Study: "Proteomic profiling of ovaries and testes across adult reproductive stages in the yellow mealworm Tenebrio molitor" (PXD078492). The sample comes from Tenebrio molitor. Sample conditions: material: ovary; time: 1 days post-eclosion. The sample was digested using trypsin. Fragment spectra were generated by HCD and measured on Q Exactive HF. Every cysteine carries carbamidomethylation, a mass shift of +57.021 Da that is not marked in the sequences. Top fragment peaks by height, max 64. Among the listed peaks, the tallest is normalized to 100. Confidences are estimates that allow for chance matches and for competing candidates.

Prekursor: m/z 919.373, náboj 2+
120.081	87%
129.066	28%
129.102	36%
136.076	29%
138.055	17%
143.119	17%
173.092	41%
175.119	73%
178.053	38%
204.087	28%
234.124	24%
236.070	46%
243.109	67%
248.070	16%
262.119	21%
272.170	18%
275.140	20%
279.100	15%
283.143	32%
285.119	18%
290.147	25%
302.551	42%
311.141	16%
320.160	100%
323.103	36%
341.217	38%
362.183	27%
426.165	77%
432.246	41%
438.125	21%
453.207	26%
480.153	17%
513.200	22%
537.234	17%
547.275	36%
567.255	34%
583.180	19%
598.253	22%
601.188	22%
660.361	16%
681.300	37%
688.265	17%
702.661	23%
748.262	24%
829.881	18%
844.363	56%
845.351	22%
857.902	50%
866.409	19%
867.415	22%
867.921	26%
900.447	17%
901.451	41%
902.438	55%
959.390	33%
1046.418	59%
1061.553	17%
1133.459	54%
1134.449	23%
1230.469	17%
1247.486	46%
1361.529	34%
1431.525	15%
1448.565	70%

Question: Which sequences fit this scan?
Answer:
* GANFSNNSSDYNNYDR (99%)

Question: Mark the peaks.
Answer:
175.119 y1
290.147 y2
453.207 y3
567.255 y4
681.300 y5
844.363 y6
959.390 y7
1046.418 y8
1133.459 y9
1247.486 y10
1361.529 y11
1448.565 y12
129.066 b2
243.109 b3
1230.469 y10-NH3
1431.525 y12-NH3
688.265 b7-NH3
120.081 imm F
136.076 imm Y

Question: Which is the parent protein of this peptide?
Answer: RRM domain-containing protein (GEV33_012342, A0A8J6H988), residues 237 to 252.

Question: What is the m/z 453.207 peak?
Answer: The identity of the m/z 453.207 peak is y3: the last 3 residues (YDR), charge 1+.